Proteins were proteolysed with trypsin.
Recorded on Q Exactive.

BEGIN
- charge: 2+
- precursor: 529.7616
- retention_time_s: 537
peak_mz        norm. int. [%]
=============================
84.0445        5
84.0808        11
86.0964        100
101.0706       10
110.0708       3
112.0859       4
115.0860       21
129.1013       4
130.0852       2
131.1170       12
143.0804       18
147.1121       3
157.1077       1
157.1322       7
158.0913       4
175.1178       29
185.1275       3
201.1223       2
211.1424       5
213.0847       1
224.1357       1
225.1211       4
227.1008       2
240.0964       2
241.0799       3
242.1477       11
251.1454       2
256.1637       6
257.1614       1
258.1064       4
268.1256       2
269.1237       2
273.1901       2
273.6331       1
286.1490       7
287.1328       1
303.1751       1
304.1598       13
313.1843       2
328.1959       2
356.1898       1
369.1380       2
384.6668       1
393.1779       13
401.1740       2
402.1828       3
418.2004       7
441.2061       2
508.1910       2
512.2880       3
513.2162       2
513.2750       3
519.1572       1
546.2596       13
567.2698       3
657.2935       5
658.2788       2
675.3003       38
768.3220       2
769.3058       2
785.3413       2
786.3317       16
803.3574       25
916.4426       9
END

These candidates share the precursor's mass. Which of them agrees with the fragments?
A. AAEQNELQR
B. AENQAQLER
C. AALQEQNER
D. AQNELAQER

C.

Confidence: secure
Peak identities: 84.04 [imm E-H2O], 86.10 [imm L/I], 101.07 [imm Q], 112.09 [imm R-NH3], 115.09 [a(2)], 143.08 [b(2)], 157.11 [y(1)-H2O], 157.13 [AL-CO internal], 158.09 [y(1)-NH3], 175.12 [y(1)], 185.13 [AL internal], 240.10 [QE-H2O internal], 242.15 [LQ internal], 256.16 [b(3)], 258.11 [QE internal], 273.63 [y(4)++], 286.15 [y(2)-H2O], 287.13 [y(2)-NH3], 304.16 [y(2)], 313.18 [ALQ internal], 393.18 [y(6)-H2O++], 401.17 [y(3)-NH3], 402.18 [y(6)++], 418.20 [y(3)], 546.26 [y(4)], 657.29 [y(5)-H2O], 658.28 [y(5)-NH3], 675.30 [y(5)], 785.34 [y(6)-H2O], 786.33 [y(6)-NH3], 803.36 [y(6)], 916.44 [y(7)]